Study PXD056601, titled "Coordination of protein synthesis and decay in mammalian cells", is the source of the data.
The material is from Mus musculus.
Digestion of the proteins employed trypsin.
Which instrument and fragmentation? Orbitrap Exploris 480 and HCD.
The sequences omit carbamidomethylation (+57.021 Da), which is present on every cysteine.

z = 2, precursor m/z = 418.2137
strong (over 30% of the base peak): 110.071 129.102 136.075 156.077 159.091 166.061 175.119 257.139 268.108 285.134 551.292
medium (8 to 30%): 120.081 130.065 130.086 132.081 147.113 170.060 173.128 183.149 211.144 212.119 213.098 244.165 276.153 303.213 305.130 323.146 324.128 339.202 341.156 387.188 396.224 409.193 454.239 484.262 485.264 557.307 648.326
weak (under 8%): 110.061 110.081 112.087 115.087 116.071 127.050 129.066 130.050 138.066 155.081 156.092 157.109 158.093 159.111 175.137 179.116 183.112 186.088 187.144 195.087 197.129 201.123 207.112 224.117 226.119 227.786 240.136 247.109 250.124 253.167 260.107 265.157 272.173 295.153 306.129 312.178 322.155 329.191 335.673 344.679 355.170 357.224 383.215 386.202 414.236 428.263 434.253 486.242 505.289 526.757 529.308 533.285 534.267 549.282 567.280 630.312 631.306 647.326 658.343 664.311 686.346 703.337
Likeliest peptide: FHPIQGH
Confidence: 99%
Mods: none | Elemental formula: C39H54N12O9 | Bonds covered: 6 of 6 | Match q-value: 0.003 | Source protein: Heterogeneous nuclear ribonucleoprotein A0 (Hnrnpa0, Q9CX86) | Residues: 160-166 | Taxon: Mus musculus | Peptide ends: one end was not made by the enzyme | Order taken from the database: none
Labelled peaks: 156.077 [y1]; 213.098 [y2]; 341.156 [y3]; 454.239 [y4]; 551.292 [y5]; 276.153 [y5(2+)]; 344.679 [y6(2+)]; 285.134 [b2]; 138.066 [y1-H2O]; 195.087 [y2-H2O]; 323.146 [y3-H2O]; 324.128 [y3-NH3]; 534.267 [y5-NH3]; 257.139 [a2]; 339.202 [internal PIQ]; 396.224 [internal PIQG]; 110.071 [immonium H]; 120.081 [immonium F]